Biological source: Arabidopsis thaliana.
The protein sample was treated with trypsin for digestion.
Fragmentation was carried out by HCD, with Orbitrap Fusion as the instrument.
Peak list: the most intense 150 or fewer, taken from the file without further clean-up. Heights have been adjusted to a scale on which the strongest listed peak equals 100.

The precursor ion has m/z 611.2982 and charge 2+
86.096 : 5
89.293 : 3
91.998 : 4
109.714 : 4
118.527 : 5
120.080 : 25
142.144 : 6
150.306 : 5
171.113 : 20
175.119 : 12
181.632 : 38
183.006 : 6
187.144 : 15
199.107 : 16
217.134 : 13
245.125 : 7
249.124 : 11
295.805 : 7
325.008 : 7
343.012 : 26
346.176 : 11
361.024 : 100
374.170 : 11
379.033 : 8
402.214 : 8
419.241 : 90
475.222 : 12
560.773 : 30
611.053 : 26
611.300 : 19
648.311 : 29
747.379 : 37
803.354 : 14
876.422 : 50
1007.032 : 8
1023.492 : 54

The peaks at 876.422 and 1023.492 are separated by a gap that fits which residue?
For a gap of 147.070, the match is phenylalanine (F), with residue mass 147.068.

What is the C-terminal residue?
The residue is arginine (R).

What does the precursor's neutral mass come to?
1220.582 Da = 2 × (m/z − 1.00728).

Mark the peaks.
y1+ +R: 175.119
y3+ +PF: 419.241
y5+ +ND: 648.311
y6+ +V: 747.379
y7+ +E: 876.422
y8+ +F: 1023.492
y9++ +P: 560.773
b2+ +TP: 199.107
b3+ +F: 346.176
b4+ +E: 475.222
b7+ +VND: 803.354
y3-NH3+: 402.214
a2+: 171.113
p++: 611.300
internal PFE: 374.170
Imm-F: 120.080

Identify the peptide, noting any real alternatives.
TPFEVNDPFR - confident

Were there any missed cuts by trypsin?
No.